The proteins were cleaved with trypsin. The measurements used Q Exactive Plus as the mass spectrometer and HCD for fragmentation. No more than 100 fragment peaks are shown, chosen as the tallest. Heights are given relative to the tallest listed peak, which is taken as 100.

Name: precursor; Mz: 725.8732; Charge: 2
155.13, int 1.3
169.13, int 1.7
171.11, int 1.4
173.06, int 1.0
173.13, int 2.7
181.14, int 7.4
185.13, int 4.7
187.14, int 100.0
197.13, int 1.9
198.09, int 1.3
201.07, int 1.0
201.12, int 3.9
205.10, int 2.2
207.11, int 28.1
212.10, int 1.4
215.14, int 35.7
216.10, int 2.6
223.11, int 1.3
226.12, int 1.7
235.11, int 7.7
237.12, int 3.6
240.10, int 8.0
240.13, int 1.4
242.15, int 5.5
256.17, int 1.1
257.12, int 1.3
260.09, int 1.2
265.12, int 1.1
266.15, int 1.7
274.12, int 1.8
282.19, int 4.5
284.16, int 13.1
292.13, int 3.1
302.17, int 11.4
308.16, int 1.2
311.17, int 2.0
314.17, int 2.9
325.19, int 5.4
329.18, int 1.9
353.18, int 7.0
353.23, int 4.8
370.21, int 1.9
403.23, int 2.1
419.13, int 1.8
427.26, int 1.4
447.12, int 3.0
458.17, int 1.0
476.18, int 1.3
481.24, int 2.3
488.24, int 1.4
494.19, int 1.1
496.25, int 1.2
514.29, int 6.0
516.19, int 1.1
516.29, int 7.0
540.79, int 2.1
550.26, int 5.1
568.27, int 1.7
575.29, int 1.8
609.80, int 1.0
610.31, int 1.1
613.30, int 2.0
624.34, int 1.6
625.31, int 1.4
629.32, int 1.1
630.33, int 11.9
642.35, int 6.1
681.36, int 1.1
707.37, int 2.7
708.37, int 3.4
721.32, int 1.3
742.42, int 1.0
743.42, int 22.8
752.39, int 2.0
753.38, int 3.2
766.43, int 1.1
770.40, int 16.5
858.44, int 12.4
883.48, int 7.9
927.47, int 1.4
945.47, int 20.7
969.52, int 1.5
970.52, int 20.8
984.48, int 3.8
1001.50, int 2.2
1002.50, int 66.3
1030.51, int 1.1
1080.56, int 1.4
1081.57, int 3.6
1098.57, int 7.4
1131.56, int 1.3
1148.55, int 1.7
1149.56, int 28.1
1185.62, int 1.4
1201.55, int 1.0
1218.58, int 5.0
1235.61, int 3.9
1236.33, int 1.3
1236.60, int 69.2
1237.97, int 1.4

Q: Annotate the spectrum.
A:
* 181.14 = y1+ +R(+6)
* 282.19 = y2+ +T
* 353.23 = y3+ +A
* 516.29 = y4+ +Y
* 630.33 = y5+ +N
* 743.42 = y6+ +L
* 858.44 = y7+ +D
* 945.47 = y8+ +S
* 1002.50 = y9+ +G
* 1149.56 = y10+ +F
* 575.29 = y10++
* 1236.60 = y11+ +S
* 215.14 = b2+ +TL
* 302.17 = b3+ +S
* 613.30 = y5-NH3+
* 927.47 = y8-H2O+
* 984.48 = y9-H2O+
* 1131.56 = y10-H2O+
* 1218.58 = y11-H2O+
* 609.80 = y11-H2O++
* 197.13 = b2-H2O+
* 284.16 = b3-H2O+
* 187.14 = a2+
* 173.13 = int LS-CO
* 201.12 = int LS
* 205.10 = int FG
* 207.11 = int SF-CO
* 235.11 = int SF
* 274.12 = int SFG-H2O
* 292.13 = int SFG
* 610.31 = y11-H2O++ iso1

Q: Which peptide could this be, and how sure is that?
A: TLSFGSDLNYATR(+6)
Certainty: probable

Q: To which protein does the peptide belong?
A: Eukaryotic translation initiation factor 3 subunit A (EIF3A, Q14152), residues 490 to 502.

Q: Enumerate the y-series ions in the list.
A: y1, y2, y3, y4, y5, y6, y7, y8, y9, y10 and y11.